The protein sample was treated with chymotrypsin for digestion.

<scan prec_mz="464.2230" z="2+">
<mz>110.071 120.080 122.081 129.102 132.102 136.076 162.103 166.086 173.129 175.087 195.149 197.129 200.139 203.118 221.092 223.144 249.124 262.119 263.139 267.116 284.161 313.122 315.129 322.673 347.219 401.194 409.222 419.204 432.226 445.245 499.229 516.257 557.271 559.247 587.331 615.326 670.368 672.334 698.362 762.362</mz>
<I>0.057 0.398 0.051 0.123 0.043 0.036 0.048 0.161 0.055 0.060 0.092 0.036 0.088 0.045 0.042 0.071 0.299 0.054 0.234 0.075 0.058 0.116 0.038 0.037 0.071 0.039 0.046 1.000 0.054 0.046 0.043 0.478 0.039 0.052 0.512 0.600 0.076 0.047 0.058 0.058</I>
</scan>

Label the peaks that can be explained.
b(3) 419.204
b(5) 615.326
a(5) 587.331
b(4) 516.257
imm F 120.080
y(2)-CH4SO 249.124
y(1) 166.086
y(2) 313.122
b(6) 762.362
b(6)-CH4SO 698.362
precursor-CH4SO++ 432.226
y(4)-CH4SO 445.245
b(4)-NH3 499.229
b(3)-H2O 401.194
int(PV) 197.129

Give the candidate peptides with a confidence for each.
RFDPVM[+15.9949]F, high, 99%

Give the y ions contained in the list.
y1 and y2.

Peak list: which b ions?
b3, b4, b5 and b6.

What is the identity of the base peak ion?
The m/z 419.204 peak is b(3), meaning the first 3 residues (RFD), charge 1+.